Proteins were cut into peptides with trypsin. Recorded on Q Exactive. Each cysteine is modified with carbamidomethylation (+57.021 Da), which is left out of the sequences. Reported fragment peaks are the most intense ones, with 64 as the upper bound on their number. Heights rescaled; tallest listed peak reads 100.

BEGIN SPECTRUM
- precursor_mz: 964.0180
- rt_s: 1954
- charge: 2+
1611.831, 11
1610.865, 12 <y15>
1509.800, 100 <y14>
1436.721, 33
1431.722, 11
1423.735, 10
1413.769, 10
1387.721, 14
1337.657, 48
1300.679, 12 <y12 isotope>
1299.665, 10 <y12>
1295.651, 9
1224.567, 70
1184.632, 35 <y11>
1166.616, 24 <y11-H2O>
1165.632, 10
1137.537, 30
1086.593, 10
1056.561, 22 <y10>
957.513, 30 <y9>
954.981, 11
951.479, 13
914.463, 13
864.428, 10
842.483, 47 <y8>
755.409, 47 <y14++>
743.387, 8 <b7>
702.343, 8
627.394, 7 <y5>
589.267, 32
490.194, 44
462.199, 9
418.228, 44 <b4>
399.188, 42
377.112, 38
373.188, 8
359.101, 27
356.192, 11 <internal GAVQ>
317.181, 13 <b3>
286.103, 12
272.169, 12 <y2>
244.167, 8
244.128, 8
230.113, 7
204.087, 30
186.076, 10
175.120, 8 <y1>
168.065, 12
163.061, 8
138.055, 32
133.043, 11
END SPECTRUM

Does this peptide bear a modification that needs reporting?
No, there is none to report.

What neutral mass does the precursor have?
First m/z − 1.00728, then × 2: 1926.021 Da.

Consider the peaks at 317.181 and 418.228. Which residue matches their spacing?
A gap of 101.047 fits threonine (T), residue mass 101.048.

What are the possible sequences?
1. TSKTPLDQVDSGAVQKPR: 0.99